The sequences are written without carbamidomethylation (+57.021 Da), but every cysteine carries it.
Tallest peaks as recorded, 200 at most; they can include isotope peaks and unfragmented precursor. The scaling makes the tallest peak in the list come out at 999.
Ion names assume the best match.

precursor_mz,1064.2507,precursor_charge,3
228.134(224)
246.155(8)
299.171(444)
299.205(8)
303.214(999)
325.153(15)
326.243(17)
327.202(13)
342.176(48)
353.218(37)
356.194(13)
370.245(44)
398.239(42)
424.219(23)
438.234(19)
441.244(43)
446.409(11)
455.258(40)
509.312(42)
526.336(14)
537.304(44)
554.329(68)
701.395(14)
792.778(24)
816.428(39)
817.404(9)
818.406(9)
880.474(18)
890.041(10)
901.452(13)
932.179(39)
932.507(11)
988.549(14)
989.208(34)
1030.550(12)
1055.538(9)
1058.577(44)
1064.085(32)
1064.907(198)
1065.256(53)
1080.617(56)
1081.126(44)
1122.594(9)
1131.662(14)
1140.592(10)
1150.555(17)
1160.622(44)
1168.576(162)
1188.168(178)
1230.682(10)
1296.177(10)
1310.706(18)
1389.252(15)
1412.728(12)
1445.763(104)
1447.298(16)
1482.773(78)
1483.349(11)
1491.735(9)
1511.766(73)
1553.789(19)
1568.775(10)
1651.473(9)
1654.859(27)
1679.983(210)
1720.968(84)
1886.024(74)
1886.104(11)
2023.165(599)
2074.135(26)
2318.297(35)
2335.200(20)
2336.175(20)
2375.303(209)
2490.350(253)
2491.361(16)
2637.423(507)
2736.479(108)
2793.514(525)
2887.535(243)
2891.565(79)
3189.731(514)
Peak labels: y2+ (303.21) | y15+ (1679.98) | y18+ (2023.17) | y19++ (1080.62) | y21+ (2318.30) | y22+ (2375.30) | y22++ (1188.17) | y23+ (2490.35) | y24+ (2637.42) | y25+ (2736.48) | y26+ (2793.51) | b2+ (228.13) | b3+ (299.17) | b4+ (398.24) | b5+ (455.26) | b6+ (554.33) | b7+ (701.40) | b8+ (816.43) | b12+ (1168.58) | b15+ (1511.77) | b16+ (1568.78) | y24-NH3++ (1310.71) | b5-NH3+ (438.23) | b6-NH3+ (537.30) | b12-H2O+ (1150.56) | a4+ (370.25) | a6+ (526.34) | parent-NH3+++ (1058.58) | internal-AVGV (327.20) | internal-NAVG (342.18) | internal-VGPV (353.22) | y19++ 13C (1081.13) | y23+ 13C (2491.36)
Candidate peptides:
1. INAVGVFDGGTHPFVGPVTTRVEVPLIDKR, 90%
PTMs: none
Chemical formula: C145H232N40O41
Error: +0.1 ppm
Bond coverage: 13 of 29
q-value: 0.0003
From protein: Translation initiation factor 5A (eIF-5A, A0A060HQQ8)
Residues: 39-68
Organism: Nitrososphaera viennensis
Observed mass: 3189.730 Da
Residues whose order the peaks leave open: I1-N2, G10-T11, P13-V15, P17-D28, K29-R30

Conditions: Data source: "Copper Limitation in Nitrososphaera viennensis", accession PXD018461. Taxon: Nitrososphaera viennensis EN76. The digestion used trypsin. Data were collected on Q Exactive Plus. Charge deconvolution was applied to those fragments whose charge was readable.